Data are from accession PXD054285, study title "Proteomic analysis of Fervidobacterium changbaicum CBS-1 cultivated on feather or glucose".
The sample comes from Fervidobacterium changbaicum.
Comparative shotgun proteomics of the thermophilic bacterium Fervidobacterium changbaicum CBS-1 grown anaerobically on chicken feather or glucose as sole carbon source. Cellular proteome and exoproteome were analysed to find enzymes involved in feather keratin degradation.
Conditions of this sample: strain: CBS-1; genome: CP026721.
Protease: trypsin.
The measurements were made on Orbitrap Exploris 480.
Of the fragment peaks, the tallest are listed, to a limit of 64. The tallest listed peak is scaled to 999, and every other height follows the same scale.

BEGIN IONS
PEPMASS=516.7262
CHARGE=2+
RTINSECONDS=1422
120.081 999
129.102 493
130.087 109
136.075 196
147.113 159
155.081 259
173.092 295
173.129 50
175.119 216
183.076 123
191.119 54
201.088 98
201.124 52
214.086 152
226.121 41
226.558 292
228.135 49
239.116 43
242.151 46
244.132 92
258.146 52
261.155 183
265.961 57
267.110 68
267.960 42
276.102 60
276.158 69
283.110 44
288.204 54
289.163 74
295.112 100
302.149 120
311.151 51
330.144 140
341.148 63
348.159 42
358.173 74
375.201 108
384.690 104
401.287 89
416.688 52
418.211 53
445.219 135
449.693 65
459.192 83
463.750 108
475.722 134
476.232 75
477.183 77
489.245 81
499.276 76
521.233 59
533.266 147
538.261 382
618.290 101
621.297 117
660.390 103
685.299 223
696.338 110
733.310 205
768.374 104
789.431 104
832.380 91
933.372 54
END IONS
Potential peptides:
1. EAFM[Oxidation]YNNK (99%)
PTMs: oxidation on M4
Formula: C45H65N11O15S
Monoisotopic mass: 1031.4382 Da
Intensity explained: 54%
Bond coverage: 6 of 7
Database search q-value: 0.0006
Species: Fervidobacterium changbaicum
Measured neutral mass: 1031.438 Da
Order not fixed by the main ion series: E1-A2
What each peak is:
- y1 +K, 147.113
- y2 +N, 261.155
- y3 +N, 375.201
- y4 +Y, 538.261
- y5 +M[Oxidation], 685.299
- y6 +F, 832.380
- y6^2, 416.688
- b2 +EA, 201.088
- b3 +F, 348.159
- y1-H2O, 129.102
- y1-NH3, 130.087
- y2-NH3, 244.132
- y3-NH3, 358.173
- y4-NH3, 521.233
- y5-CH4SO, 621.297
- y6-CH4SO, 768.374
- y6-CH4SO^2, 384.690
- b2-H2O, 183.076
- b3-H2O, 330.144
- b4-H2O, 477.183
- a2, 173.092
- int. FM[Oxidation], 295.112
- F immonium, 120.081
- Y immonium, 136.075